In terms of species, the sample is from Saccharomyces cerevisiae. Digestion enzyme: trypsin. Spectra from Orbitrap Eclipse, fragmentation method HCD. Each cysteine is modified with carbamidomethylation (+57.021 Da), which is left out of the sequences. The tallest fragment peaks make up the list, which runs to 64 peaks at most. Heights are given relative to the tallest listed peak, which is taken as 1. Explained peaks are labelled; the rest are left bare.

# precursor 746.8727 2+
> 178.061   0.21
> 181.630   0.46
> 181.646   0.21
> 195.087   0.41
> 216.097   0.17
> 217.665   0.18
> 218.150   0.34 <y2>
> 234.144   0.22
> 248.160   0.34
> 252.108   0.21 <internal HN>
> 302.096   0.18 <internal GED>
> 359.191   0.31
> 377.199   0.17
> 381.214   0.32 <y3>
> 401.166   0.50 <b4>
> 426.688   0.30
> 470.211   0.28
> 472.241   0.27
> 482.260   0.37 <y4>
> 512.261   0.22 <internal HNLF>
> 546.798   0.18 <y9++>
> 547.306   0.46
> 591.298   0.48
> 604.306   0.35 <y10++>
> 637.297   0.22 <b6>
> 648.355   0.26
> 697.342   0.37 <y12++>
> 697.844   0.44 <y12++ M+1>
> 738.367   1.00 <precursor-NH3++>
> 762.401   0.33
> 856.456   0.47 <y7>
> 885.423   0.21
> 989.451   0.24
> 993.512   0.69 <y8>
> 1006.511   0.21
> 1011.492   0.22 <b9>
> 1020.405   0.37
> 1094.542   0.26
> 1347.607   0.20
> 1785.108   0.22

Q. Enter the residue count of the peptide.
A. Its length is 13 residues.

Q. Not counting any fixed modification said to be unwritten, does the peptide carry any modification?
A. None.

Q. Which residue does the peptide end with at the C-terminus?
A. Residue: lysine (K).

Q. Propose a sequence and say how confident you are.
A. VGEDVHNLFTYAK
Confidence: very strong, 99%

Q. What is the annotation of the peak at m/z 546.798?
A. Ion: y9++. m/z: 546.798. Corresponds to the last 9 residues (VHNLFTYAK), charge 2+.

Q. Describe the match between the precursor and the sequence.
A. Using the theoretical m/z of 746.8752, one obtains an error of -3.3 ppm.

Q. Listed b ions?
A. b4, b6 and b9.

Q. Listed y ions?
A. y2, y3, y4, y7, y8, y9, y10 and y12.